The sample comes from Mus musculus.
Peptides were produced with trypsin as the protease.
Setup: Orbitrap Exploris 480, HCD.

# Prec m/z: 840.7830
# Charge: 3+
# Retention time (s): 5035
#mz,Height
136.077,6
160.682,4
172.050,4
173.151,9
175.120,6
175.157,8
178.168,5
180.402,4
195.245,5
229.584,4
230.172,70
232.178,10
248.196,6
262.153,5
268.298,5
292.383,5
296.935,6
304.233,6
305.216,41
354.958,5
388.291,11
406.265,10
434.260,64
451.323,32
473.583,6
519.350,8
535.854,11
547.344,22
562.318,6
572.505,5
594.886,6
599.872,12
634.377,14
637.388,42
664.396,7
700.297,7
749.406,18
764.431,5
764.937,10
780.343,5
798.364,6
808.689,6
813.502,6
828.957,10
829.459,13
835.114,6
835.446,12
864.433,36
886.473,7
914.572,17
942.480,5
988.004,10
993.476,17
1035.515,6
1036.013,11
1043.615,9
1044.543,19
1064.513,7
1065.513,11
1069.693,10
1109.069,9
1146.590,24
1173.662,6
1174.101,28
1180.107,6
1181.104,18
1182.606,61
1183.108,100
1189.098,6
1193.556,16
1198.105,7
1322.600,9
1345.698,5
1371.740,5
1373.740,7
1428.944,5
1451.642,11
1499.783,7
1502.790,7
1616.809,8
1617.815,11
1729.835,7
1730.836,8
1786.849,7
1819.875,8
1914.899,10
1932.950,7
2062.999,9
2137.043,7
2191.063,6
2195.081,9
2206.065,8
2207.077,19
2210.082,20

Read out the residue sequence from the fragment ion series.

Precursor m/z 840.7830, charge 3+, neutral mass 2519.327 Da.

y-ion ladder, read starting at the C-terminus, from H2O plus a proton (19.018):
y1 451.323: +432.305 = K(+304.21)
y? 637.388: +186.065 = a mass that would fit W, or A + D, or E + G
y? 1069.693: +432.305 = K(+304.21)
The last y ion falls 1450.64 short of MH+, which corresponds to residues not identified by this step

b series, read from the N-terminus, beginning at a proton (1.007):
b1 434.260: +433.253 = E with the terminal +304.21
b2 547.344: +113.084 = L/I
b3 634.377: +87.033 = S
b4 749.406: +115.029 = D
b5 864.433: +115.027 = D
b6 993.476: +129.043 = E
b7 1064.513: +71.037 = A
b8 1193.556: +129.043 = E
b9 1322.600: +129.044 = E
b10 1451.642: +129.042 = E

So far the sequence reads (+304.21)-ELSDDEAEEEK(+304.21)<186.065>K(+304.21), with masses in place of the unread parts. L is written for L/I.

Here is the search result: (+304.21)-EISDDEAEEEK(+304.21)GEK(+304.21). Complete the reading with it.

GE accounts for the 186.065 gap (calc. 186.064).
Peptide mass: 2519.306 Da (calculated).

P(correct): 99%
Peak annotations: 451.323 y1; 637.388 y3; 1069.693 y4; 599.872 y5(2+); 664.396 y6(2+); 764.431 y8(2+); 828.957 y9(2+); 886.473 y10(2+); 434.260 b1; 547.344 b2; 634.377 b3; 749.406 b4; 864.433 b5; 993.476 b6; 1064.513 b7; 1193.556 b8; 1322.600 b9; 1451.642 b10; 942.480 b11(2+); 1035.515 b13(2+); 406.265 a1; 519.350 a2; 305.216 intact tag; 829.459 y9(2+) 13C; 1036.013 b13(2+) 13C